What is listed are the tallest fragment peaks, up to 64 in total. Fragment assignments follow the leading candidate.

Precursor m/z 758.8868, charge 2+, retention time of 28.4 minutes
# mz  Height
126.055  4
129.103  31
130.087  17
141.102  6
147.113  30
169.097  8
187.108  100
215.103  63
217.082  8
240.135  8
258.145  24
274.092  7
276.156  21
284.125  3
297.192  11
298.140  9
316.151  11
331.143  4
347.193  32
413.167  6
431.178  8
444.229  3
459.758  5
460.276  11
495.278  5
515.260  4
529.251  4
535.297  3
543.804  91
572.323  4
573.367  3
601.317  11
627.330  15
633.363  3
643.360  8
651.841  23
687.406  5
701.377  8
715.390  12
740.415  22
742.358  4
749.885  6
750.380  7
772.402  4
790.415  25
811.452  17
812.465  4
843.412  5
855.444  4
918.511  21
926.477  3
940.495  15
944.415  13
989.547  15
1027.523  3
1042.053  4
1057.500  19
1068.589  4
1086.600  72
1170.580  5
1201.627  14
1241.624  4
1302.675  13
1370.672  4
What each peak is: y1 = 147.113, y2 = 276.156, y3 = 347.193, y4 = 460.276, y5 = 573.367, y6 = 687.406, y7 = 790.415, y8 = 918.511, y8^2+ = 459.758, y9 = 989.547, y9^2+ = 495.278, y10 = 1086.600, y10^2+ = 543.804, y11 = 1201.627, y11^2+ = 601.317, y12 = 1302.675, y12^2+ = 651.841, y13^2+ = 701.377, b2 = 215.103, b3 = 316.151, b4 = 431.178, b9 = 944.415, b10 = 1057.500, b10^2+ = 529.251, b11 = 1170.580, b12 = 1241.624, b13 = 1370.672, y1-H2O = 129.103, y1-NH3 = 130.087, y2-H2O = 258.145, y7-H2O = 772.402, y10-H2O = 1068.589, b3-H2O = 298.140, b4-H2O = 413.167, a2 = 187.108, precursor-H2O^2+ = 749.885, precursor-NH3^2+ = 750.380, int(PA-CO) = 141.102, int(PA) = 169.097, int(TD) = 217.082, int(DPA) = 284.125, int(PAK) = 297.192, int(CNL) = 331.143, int(CNLL) = 444.229, int(PAKCNL) = 627.330
Best hit: DVTDPAKCNLLAEK [almost certain, 99%]
Molecular formula: C64H109N17O23S; Calculated monoisotopic mass: 1515.7603 Da; Precursor error: -0.8 ppm; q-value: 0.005

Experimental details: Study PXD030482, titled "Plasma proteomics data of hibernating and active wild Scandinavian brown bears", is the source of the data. Sample from Ursus arctos arctos. Sample conditions: material: blood plasma (EDTA); extract: 50K MWCO filter permeate. The digest was prepared with trypsin. MS2 spectra: HCD, acquired on Q Exactive HF.